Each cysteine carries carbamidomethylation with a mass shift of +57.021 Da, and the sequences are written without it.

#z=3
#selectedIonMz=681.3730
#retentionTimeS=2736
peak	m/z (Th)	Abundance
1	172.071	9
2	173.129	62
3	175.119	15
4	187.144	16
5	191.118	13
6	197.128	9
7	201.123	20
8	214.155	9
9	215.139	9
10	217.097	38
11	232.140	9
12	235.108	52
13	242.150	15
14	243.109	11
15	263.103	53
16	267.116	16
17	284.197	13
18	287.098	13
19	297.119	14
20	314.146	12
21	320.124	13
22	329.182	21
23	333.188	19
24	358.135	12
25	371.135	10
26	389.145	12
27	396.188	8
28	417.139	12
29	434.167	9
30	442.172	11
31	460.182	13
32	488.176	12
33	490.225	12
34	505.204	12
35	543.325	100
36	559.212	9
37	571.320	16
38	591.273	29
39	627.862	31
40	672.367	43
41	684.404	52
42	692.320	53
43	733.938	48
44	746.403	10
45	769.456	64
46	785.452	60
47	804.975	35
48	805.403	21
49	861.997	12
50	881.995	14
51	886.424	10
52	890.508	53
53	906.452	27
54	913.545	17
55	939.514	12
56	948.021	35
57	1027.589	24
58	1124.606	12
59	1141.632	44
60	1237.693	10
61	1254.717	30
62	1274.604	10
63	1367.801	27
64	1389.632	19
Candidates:
#1 FDGNAAVLLNNKLEPIGTR 99%
Molecular formula: C90H148N26O28; Error: +0.7 ppm; Intensity explained: 68%; Bond coverage: 16 of 18; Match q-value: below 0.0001; Protein: Large ribosomal subunit protein uL14 (rplN, Q0K629); Location: 79-97; Order not shown by the fragments: P15-I16, G17-T18
Ions assigned: y1 = 175.119 | y3 = 333.188 | y5 = 543.325 | y6 = 672.367 | y7 = 785.452 | y8 = 913.545 | y9 = 1027.589 | y10 = 1141.632 | y10²⁺ = 571.320 | y11 = 1254.717 | y11²⁺ = 627.862 | y12 = 1367.801 | y12²⁺ = 684.404 | y13²⁺ = 733.938 | y14²⁺ = 769.456 | y15²⁺ = 804.975 | y16²⁺ = 861.997 | y17²⁺ = 890.508 | y18²⁺ = 948.021 | b2 = 263.103 | b3 = 320.124 | b4 = 434.167 | b5 = 505.204 | y10-NH3 = 1124.606 | y11-NH3 = 1237.693 | y17-NH3²⁺ = 881.995 | y18-NH3²⁺ = 939.514 | b4-NH3 = 417.139 | b5-NH3 = 488.176 | b6-NH3 = 559.212 | a2 = 235.108 | int(GN) = 172.071 | int(AAV) = 242.150 | int(GNA) = 243.109 | int(AVL) = 284.197 | int(DGN) = 287.098 | int(GNAA) = 314.146 | int(DGNA) = 358.135

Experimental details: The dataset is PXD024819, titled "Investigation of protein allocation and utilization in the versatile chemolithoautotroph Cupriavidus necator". Taxonomy: Cupriavidus necator H16. Proteins were cut into peptides with trypsin. Fragmentation: HCD; instrument: Q Exactive HF.